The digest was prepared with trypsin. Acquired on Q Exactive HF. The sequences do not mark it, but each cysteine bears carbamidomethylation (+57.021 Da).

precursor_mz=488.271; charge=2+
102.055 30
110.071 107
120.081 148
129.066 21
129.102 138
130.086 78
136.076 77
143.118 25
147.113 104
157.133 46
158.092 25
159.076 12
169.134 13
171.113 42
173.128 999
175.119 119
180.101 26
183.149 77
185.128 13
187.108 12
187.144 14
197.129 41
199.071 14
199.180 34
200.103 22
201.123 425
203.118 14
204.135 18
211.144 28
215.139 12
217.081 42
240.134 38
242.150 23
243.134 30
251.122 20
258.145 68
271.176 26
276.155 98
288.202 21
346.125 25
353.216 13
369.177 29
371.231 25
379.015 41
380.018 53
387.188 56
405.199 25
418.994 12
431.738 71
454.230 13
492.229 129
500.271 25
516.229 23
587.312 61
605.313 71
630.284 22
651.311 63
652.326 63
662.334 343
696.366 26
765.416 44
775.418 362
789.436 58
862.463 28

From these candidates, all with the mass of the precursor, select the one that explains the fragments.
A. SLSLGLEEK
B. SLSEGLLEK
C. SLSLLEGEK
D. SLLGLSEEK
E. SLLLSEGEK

D fits best. Matched ions (b and y): 5 for A, 5 for B, 4 for C, 9 for D and 5 for E.

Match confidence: 0.99
Annotation:
147.11 y1
276.16 y2
405.20 y3
492.23 y4
605.31 y5
662.33 y6
775.42 y7
201.12 b2
371.23 b4
129.10 y1-H2O
130.09 y1-NH3
258.15 y2-H2O
387.19 y3-H2O
353.22 b4-H2O
173.13 a2
143.12 int. LG-CO
171.11 int. LG
199.07 int. SE-H2O
217.08 int. SE
346.13 int. SEE
102.06 Imm-E